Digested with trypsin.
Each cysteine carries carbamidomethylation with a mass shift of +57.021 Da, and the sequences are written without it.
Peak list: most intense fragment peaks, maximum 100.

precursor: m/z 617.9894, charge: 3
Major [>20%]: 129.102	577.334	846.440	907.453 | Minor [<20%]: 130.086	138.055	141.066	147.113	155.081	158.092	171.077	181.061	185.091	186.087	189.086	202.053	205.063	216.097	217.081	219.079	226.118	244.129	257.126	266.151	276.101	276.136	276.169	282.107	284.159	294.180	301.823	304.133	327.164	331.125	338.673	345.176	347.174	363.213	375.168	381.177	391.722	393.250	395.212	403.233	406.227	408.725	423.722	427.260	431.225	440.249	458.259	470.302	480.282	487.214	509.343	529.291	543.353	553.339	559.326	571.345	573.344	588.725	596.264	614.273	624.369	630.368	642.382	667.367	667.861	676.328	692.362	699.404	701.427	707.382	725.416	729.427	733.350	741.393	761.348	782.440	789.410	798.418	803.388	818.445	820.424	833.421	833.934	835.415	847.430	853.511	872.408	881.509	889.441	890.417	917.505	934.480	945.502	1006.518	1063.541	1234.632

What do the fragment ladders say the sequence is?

The uncharged mass of the precursor at m/z 617.9894 (3+) is 1850.946 Da.

y fragments, read from the C-terminus, starting with one water and one proton (19.018):
y1 147.113: +128.095 = K
y2 294.180: +147.067 = F
y3 393.250: +99.070 = V
y4 480.282: +87.032 = S
y5 577.334: +97.052 = P
y6 692.362: +115.028 = D
y7 820.424: +128.062 = Q
y8 907.453: +87.029 = S
y9 1006.518: +99.065 = V
y10 1063.541: +57.023 = G
Delta (MH+ - last y): 788.41 = unidentified residues

The b ions, taken from the N-terminus, build up from a proton (1.007):
b2 217.081: +216.074 = a gap that could be D + T, or E + S
b3 345.176: +128.095 = K
b4 458.259: +113.083 = L/I
b5 571.345: +113.086 = L/I
b6 642.382: +71.037 = A
b7 789.410: +147.028 = M(+15.99)
b8 846.440: +57.030 = G
b9 945.502: +99.062 = V

Combined: <216.074>KLLAM[Oxidation]GVSQDPSVFK. These steps give only the mass of each gap. Leu and Ile weigh the same, so both are written L.

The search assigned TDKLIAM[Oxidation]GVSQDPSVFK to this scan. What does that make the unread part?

216.074 Da is TD, whose residues add up to 216.075.
Calculated mass 1850.945 Da; observed 1850.946 Da.

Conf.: 99%
Matched peaks: 147.113 = y1, 294.180 = y2, 393.250 = y3, 480.282 = y4, 577.334 = y5, 692.362 = y6, 820.424 = y7, 907.453 = y8, 1006.518 = y9, 1063.541 = y10, 818.445 = y15(2+), 217.081 = b2, 345.176 = b3, 458.259 = b4, 571.345 = b5, 642.382 = b6, 789.410 = b7, 395.212 = b7(2+), 846.440 = b8, 423.722 = b8(2+), 945.502 = b9, 129.102 = y1-H2O, 130.086 = y1-NH3, 276.169 = y2-H2O, 559.326 = y5-H2O, 803.388 = y7-NH3, 889.441 = y8-H2O, 890.417 = y8-NH3, 327.164 = b3-H2O, 440.249 = b4-H2O, 553.339 = b5-H2O, 624.369 = b6-H2O, 725.416 = b7-CH4SO, 782.440 = b8-CH4SO, 881.509 = b9-CH4SO, 189.086 = a2, 543.353 = a5, 185.091 = int(PS), 205.063 = int(M[Oxidation]G), 216.097 = int(SQ), 219.079 = int(AM[Oxidation]), 244.129 = int(DK), 266.151 = int(PSV-H2O), 276.101 = int(AM[Oxidation]G), 284.159 = int(PSV), 304.133 = int(M[Oxidation]GV), 331.125 = int(SQD), 375.168 = int(AM[Oxidation]GV)